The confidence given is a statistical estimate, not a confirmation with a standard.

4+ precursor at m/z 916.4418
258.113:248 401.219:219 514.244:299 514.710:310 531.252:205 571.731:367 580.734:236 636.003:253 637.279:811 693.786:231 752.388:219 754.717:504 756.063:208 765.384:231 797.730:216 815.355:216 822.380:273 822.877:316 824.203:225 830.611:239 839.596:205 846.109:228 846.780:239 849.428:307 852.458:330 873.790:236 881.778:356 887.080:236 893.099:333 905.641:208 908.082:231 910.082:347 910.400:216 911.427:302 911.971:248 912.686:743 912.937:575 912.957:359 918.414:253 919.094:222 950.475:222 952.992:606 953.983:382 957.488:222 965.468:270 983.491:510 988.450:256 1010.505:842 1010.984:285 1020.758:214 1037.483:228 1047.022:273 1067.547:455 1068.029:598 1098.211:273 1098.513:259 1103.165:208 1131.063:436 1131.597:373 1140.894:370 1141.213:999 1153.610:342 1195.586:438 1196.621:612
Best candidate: NQEDDLTETNLEQIDPIFGSKEDFESLLHSAK, toss-up
Neutral mass: 3661.738 Da
Peak labels: y17^2 at 952.992; y18^2 at 1010.505; y20^2 at 1131.063; y21^2 at 1195.586; y26^3 at 983.491; y30^3 at 1140.894; y14-H2O^2 at 765.384

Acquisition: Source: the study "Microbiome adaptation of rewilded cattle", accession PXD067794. The sample was obtained from Bos taurus. Sample conditions: material: feces; setting: rewilded free-ranging herd, forest and coastal foraging; extract: microbial cell protein, in-gel tryptic digest. The protein sample was treated with trypsin for digestion. Run on timsTOF Pro.